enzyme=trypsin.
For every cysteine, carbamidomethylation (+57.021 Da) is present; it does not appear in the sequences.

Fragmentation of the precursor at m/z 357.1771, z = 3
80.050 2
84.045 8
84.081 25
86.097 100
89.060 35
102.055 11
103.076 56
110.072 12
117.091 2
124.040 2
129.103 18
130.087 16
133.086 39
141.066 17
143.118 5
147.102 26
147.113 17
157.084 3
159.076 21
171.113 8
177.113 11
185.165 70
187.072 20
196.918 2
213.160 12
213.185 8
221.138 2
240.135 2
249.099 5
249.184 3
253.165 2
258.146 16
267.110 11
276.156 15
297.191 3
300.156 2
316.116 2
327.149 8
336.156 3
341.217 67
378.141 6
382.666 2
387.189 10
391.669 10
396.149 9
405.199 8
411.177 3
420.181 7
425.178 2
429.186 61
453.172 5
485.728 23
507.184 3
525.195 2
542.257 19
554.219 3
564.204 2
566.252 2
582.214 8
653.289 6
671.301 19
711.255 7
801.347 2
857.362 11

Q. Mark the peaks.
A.
mz,ion
147.113,y1
276.156,y2
405.199,y3
542.257,y4
671.301,y5
336.156,y5(2+)
857.362,y7
429.186,y7(2+)
485.728,y8(2+)
213.160,b2
129.103,y1-H2O
130.087,y1-NH3
258.146,y2-H2O
387.189,y3-H2O
653.289,y5-H2O
327.149,y5-H2O(2+)
391.669,y6-H2O(2+)
420.181,y7-H2O(2+)
185.165,a2
143.118,internal-LG-CO
159.076,internal-GE-CO
171.113,internal-LG
187.072,internal-GE
249.099,internal-EH-H2O
267.110,internal-EH
300.156,internal-LGE
316.116,internal-GEE
378.141,internal-EEH-H2O
396.149,internal-EEH
453.172,internal-GEEH
525.195,internal-EEHE
84.045,immonium E-H2O
84.081,immonium K-NH3
86.097,immonium L/I
102.055,immonium E
110.072,immonium H

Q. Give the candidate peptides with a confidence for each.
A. VLGEEHEEK (99%)

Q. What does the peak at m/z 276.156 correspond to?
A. That peak, m/z 276.156, is y2: the last 2 residues (EK), charge 1+.

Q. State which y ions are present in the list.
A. y1, y2, y3, y4, y5, y7 and y8.

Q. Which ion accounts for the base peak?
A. m/z 86.097 is identified as immonium L/I, representing the immonium ion of leucine or isoleucine.

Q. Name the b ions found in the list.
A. b2.